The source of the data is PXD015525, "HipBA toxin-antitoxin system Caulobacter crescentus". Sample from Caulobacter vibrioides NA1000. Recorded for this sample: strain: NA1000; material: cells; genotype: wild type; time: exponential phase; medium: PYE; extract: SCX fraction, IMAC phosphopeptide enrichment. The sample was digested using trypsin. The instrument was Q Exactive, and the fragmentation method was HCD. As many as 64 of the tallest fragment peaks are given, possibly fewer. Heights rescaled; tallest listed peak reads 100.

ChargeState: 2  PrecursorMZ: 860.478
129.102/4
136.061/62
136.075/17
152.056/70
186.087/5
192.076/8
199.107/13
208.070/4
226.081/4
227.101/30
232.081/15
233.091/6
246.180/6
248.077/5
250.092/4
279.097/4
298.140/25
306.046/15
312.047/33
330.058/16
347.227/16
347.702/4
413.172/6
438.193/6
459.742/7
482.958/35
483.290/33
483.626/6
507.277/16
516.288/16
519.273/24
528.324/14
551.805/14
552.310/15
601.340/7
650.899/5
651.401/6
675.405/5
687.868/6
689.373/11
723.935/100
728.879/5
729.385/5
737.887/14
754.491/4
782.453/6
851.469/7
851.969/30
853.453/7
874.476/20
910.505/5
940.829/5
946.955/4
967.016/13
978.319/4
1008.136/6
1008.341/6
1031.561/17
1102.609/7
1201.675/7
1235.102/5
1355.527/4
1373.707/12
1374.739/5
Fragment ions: 246.180 [y2+], 347.227 [y3+], 519.273 [y5+], 689.373 [y7+], 507.277 [b4+], 459.742 [b8++], 1031.561 [b9+], 516.288 [b9++], 1102.609 [b10+], 551.805 [b10++], 1201.675 [b11+], 601.340 [b11++], 1373.707 [b13+], 737.887 [b14++], 129.102 [y1-H2O+], 728.879 [b14-H2O++], 729.385 [b14-NH3++], 851.469 [p-H2O++], 851.969 [p-NH3++], 552.310 [b10++ M+1]
Interpretation: RVNHPSQVLAVGDTVK
Match confidence: 90%
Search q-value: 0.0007 | Precursor neutral mass: 1718.941 Da